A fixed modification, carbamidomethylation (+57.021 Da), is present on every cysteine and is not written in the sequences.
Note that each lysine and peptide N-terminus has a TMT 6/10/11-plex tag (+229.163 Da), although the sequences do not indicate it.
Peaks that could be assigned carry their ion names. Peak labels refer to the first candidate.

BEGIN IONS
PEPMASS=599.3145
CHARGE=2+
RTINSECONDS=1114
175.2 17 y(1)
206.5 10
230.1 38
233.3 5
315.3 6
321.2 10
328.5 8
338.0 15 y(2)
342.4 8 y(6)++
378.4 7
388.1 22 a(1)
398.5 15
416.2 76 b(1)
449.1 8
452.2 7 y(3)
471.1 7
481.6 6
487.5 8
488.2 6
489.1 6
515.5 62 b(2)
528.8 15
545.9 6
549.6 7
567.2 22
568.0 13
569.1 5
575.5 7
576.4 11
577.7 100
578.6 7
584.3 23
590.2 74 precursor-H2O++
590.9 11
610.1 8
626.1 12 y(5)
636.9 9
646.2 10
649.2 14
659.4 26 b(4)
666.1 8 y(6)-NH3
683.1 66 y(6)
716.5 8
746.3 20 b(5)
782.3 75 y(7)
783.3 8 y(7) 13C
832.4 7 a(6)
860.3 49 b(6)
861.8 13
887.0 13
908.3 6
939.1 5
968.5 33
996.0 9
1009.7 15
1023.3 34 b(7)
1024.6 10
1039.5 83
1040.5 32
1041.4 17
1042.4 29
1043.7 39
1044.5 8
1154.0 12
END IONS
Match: WVGSSNYR
Confidence in the match: confident
PTMs: only the fixed ones | Elemental formula: C51[13C]4H81N14[15N]O15 | Calculated monoisotopic mass: 1196.6141 Da | Precursor mass error: +0.3 ppm | Explained intensity: 44% | Cleavages seen: 7 of 7 | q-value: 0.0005 | Neutral mass: 1196.614 Da

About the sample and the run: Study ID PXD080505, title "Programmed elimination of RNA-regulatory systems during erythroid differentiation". Species listed for the study: Homo sapiens and Mus musculus. The sample: material: sorted blood reticulocytes; method: TMT multiplexed, SPS-MS3 with FAIMS; fraction: BPRP fraction 11. Proteolytic enzyme: trypsin. For these spectra the fragmentation method was CID. The fragment scans are low resolution (about ±0.5 m/z).